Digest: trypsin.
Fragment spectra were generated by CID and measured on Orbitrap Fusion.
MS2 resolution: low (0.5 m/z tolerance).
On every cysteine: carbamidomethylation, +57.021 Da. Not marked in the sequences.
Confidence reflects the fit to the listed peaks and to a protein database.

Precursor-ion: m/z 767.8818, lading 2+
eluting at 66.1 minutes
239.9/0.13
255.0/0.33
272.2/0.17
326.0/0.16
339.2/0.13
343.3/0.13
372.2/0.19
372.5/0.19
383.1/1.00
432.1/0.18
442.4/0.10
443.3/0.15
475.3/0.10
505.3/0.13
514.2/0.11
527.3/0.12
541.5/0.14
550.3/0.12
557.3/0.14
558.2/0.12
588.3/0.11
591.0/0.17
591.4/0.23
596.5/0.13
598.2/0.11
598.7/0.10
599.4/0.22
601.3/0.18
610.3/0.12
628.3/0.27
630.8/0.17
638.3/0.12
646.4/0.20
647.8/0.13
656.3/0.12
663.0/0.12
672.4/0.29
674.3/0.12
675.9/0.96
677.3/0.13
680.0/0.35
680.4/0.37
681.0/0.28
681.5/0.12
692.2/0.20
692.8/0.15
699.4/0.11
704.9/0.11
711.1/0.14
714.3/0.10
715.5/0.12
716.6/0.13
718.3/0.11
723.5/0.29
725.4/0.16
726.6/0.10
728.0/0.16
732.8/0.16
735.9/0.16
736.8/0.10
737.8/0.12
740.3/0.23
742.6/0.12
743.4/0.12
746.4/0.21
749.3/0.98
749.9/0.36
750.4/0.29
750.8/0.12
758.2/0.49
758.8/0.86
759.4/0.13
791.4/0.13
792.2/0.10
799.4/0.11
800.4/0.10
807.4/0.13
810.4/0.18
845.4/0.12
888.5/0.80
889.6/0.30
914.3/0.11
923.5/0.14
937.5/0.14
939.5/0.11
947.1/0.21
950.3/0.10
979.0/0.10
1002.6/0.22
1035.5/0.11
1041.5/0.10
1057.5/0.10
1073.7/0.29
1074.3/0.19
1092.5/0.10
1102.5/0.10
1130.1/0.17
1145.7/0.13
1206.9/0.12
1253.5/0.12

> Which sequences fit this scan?
1. WAGFATTGAASAAPQK | 99%

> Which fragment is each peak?
y3 at 372.2, y4 at 443.3, y5 at 514.2, y6 at 601.3, y7 at 672.4, y11 at 1002.6, y12 at 1073.7, b12 at 1092.5, b9-18 at 845.4, a5 at 505.3, precursor-18^2 at 758.8

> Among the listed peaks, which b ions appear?
b12.